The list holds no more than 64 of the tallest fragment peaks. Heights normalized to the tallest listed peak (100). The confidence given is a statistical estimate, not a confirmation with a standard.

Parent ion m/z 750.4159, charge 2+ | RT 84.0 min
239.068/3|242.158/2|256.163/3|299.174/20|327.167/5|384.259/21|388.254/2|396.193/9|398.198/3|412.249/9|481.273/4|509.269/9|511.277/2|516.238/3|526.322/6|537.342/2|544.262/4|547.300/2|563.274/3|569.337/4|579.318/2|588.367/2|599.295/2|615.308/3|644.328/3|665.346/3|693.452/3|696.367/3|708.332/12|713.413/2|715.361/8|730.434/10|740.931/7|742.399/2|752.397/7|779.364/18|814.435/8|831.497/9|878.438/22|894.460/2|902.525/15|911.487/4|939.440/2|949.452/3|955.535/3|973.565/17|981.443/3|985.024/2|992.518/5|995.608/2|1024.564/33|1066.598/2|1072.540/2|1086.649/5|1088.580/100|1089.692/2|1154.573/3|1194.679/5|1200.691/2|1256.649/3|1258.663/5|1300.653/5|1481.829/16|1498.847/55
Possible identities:
1) LQGLPIVAGTM[+15.9949]DIR	fairly high, 90%
Modified residues: oxidation on M11
Theoretical neutral mass: 1498.8177 Da
Error: -0.3 ppm
Cleavages seen: 6 of 13
Source protein: RNA-binding protein 12 (RBM12, Q9NTZ6)
Protein positions: 7-20
Protein's organism: Homo sapiens
Measured neutral mass: 1498.817 Da
Order not shown by the fragments: L1-Q2, P5-I6, G9-R14
Ion assignments: [(299.17, "b3"), (384.26, "a4"), (412.25, "b4"), (708.33, "y6"), (779.36, "y7"), (814.44, "y8-CH4SO"), (831.50, "b9-H2O"), (878.44, "y8"), (1088.58, "y10"), (1194.68, "y12-CH4SO"), (1258.66, "y12")]

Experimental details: The sample was obtained from Homo sapiens. Recorded for this sample: material: esophageal biopsy. Cleavage enzyme: trypsin. Acquisition was done on timsTOF Pro 2.